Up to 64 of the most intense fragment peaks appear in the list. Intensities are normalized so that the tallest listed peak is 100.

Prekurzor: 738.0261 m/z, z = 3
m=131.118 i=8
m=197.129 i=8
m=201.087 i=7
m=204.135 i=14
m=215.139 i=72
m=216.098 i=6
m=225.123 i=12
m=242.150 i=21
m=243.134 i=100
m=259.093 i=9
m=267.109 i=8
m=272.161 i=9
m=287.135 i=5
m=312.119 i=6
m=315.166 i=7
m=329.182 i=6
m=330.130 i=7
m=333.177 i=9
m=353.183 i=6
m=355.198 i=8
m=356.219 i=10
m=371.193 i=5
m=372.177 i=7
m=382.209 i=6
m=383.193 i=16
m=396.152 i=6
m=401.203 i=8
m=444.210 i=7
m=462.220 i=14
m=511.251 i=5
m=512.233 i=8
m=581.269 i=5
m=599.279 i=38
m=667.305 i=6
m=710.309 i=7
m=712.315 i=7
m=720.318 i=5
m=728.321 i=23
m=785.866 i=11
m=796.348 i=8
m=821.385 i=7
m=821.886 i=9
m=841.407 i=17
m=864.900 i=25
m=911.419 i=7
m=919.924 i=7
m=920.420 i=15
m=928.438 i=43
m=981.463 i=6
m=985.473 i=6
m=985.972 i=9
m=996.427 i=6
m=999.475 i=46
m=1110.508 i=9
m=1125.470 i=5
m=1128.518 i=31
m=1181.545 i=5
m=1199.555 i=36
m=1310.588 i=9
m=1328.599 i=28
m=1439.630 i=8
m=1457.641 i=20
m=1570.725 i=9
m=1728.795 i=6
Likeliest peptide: LELQSALEEAEASLEHEEGK
Confidence: firm
Modified residues: none; Precursor error: +1.0 ppm; Matched intensity: 90%; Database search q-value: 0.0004; Observed mass: 2211.056 Da
Ion assignments:
m=131.118 i=8 = unknown
m=197.129 i=8 = unknown
m=201.087 i=7 = internal EA
m=204.135 i=14 = y2
m=215.139 i=72 = a2
m=216.098 i=6 = internal QS
m=225.123 i=12 = b2-H2O
m=242.150 i=21 = internal LQ
m=243.134 i=100 = b2
m=259.093 i=9 = internal EE
m=267.109 i=8 = internal EH
m=272.161 i=9 = internal SAL
m=287.135 i=5 = internal QSA
m=312.119 i=6 = internal EEA-H2O
m=315.166 i=7 = y3-H2O
m=329.182 i=6 = internal LQS
m=330.130 i=7 = internal EEA
m=333.177 i=9 = y3
m=353.183 i=6 = internal ELQ-H2O
m=355.198 i=8 = unknown
m=356.219 i=10 = b3
m=371.193 i=5 = internal ELQ
m=372.177 i=7 = internal LEE
m=382.209 i=6 = unknown
m=383.193 i=16 = unknown
m=396.152 i=6 = internal EHE
m=401.203 i=8 = internal SALE
m=444.210 i=7 = y4-H2O
m=462.220 i=14 = y4
m=511.251 i=5 = unknown
m=512.233 i=8 = unknown
m=581.269 i=5 = y5-H2O
m=599.279 i=38 = y5
m=667.305 i=6 = unknown
m=710.309 i=7 = y6-H2O
m=712.315 i=7 = unknown
m=720.318 i=5 = y13-H2O++
m=728.321 i=23 = y6
m=785.866 i=11 = y14++
m=796.348 i=8 = unknown
m=821.385 i=7 = y15++
m=821.886 i=9 = y15++ isotope
m=841.407 i=17 = y7
m=864.900 i=25 = y16++
m=911.419 i=7 = y8-NH3
m=919.924 i=7 = y17-H2O++
m=920.420 i=15 = y17-NH3++
m=928.438 i=43 = y8
m=981.463 i=6 = y9-H2O
m=985.473 i=6 = y18++
m=985.972 i=9 = y18++ isotope
m=996.427 i=6 = unknown
m=999.475 i=46 = y9
m=1110.508 i=9 = y10-H2O
m=1125.470 i=5 = unknown
m=1128.518 i=31 = y10
m=1181.545 i=5 = y11-H2O
m=1199.555 i=36 = y11
m=1310.588 i=9 = y12-H2O
m=1328.599 i=28 = y12
m=1439.630 i=8 = y13-H2O
m=1457.641 i=20 = y13
m=1570.725 i=9 = y14
m=1728.795 i=6 = y16

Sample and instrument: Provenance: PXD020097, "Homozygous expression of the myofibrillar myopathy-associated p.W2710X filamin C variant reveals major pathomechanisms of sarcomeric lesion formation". Sample origin: Mus musculus. Sample conditions: material: soleus muscle fiber sarcoplasm, laser-microdissected; extract: tryptic digest. Protein cleavage by trypsin. Mass spectrometer used: Q Exactive.